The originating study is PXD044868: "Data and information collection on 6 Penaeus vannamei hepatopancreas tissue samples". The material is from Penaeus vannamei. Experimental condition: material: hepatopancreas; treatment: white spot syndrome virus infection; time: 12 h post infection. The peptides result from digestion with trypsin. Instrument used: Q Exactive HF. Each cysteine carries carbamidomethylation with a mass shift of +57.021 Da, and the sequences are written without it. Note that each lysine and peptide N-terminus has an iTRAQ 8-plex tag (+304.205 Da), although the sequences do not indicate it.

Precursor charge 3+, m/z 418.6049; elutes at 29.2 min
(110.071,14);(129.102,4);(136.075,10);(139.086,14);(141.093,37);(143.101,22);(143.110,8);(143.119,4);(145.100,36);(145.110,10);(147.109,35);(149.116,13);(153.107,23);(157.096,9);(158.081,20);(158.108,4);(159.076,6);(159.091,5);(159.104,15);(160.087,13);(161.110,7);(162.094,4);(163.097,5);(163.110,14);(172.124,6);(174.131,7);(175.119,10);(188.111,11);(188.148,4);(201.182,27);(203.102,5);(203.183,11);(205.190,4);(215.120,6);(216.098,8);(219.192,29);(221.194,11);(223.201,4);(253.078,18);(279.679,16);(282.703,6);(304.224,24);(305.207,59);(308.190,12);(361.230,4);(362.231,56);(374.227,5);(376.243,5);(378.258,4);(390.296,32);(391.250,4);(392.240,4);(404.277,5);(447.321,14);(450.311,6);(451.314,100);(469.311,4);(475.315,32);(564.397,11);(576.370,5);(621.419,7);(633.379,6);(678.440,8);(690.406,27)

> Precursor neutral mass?
With 1.00728 as the proton mass, (m/z − 1.00728) × 3 = 1252.793 Da.

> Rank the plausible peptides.
GITGGLK
Confidence: 99%

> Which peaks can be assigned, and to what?
451.314 y1
564.397 y2
282.703 y2²⁺
621.419 y3
678.440 y4
362.231 b1
475.315 b2
633.379 b4
690.406 b5
447.321 a2
216.098 internal TGG

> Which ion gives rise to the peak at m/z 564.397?
mz=564.397; ion=y2; description=the last 2 residues (LK), charge 1+

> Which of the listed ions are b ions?
b1, b2, b4 and b5.

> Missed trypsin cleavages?
No site was missed.